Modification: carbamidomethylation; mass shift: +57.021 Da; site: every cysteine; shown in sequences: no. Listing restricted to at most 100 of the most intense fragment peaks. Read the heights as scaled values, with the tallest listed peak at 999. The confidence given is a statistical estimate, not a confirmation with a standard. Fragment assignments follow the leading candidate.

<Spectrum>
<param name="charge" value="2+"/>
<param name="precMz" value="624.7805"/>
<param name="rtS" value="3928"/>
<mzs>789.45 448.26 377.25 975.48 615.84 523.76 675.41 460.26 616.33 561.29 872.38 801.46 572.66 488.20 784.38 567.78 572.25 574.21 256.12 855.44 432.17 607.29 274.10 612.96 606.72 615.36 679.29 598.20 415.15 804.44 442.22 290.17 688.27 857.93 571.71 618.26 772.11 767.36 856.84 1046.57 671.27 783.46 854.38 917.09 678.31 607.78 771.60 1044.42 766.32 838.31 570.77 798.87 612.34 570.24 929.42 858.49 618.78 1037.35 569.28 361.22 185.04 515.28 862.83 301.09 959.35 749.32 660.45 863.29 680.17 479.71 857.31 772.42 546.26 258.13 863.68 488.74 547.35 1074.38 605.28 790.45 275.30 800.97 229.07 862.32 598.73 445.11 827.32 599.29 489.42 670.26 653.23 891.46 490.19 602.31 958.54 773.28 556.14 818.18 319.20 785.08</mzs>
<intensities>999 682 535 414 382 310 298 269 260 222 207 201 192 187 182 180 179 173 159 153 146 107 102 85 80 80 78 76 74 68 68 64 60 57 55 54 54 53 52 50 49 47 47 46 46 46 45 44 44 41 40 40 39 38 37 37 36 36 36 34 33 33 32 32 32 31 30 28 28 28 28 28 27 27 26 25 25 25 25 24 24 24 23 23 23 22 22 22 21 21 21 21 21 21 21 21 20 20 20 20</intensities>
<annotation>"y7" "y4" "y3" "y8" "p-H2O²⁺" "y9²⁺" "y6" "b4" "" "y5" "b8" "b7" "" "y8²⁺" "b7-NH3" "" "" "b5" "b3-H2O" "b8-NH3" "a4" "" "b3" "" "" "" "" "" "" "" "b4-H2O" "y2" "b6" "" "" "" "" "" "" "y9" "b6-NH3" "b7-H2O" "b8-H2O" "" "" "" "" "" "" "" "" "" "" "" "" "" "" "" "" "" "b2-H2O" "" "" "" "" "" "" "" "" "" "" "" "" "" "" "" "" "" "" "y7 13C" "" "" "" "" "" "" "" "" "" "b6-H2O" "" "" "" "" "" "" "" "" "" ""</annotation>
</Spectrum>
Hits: {"DSAWNNLASDR": 0.99}
Modified residues: none | Chemical formula: C51H77N17O20 | Monoisotopic mass: 1247.5531 Da | Precursor error: -5.3 ppm | Backbone bonds with an ion: 8 of 10 | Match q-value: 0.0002 | Protein: Guanine nucleotide-binding protein subunit beta-like protein (AB1Y20_014234, A0AB34ID48) | Position in protein: 6-16 | Neutral mass: 1247.546 Da | Stretches of unproven order: D1-S2, D10-R11

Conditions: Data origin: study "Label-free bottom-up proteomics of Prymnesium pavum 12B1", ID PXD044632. Origin (species): Prymnesium parvum. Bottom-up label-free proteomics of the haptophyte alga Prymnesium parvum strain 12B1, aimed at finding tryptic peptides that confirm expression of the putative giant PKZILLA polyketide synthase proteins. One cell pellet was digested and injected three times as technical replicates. Proteolysis: trypsin. Peptides were fragmented with CID and the spectra were recorded on Orbitrap Fusion. Fragments were measured at unit resolution, so match them within 0.5 m/z.